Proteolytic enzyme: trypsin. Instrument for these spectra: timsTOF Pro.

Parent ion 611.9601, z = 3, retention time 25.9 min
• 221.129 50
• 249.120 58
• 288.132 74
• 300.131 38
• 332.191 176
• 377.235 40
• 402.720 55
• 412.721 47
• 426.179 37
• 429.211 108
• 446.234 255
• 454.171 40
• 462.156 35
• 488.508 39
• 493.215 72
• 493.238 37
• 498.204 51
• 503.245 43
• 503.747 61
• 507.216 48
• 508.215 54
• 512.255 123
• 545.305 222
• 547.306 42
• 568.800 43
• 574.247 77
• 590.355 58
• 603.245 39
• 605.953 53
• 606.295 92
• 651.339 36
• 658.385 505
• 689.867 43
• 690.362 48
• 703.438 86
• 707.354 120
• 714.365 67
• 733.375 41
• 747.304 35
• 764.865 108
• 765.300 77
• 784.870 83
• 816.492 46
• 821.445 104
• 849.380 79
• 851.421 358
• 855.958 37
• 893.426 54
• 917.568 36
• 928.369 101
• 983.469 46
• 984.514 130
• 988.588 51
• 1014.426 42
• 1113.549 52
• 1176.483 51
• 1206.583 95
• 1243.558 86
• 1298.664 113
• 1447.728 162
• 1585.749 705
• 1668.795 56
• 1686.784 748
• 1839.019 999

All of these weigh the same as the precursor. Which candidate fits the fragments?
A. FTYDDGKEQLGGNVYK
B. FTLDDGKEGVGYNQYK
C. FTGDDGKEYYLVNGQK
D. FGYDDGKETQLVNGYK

Candidate C: FTGDDGKEYYLVNGQK. Matched b and y ion counts: 3 for A, 3 for B, 15 for C and 3 for D.

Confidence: firm
What each peak is: y3 = 332.19, y4 = 446.23, y5 = 545.31, y6 = 658.39, y7 = 821.45, y8 = 984.51, y9 = 1113.55, y11 = 1298.66, y12^2 = 707.35, y13^2 = 764.87, y14 = 1585.75, y15 = 1686.78, b2 = 249.12, b9^2 = 507.22, b10 = 1176.48, y4-NH3 = 429.21, y7-NH3^2 = 402.72, y14-NH3^2 = 784.87, y15-H2O = 1668.80, b3-H2O = 288.13, b9-H2O^2 = 498.20, a2 = 221.13, precursor-H2O^3 = 605.95, precursor-NH3^3 = 606.30, internal NGQ = 300.13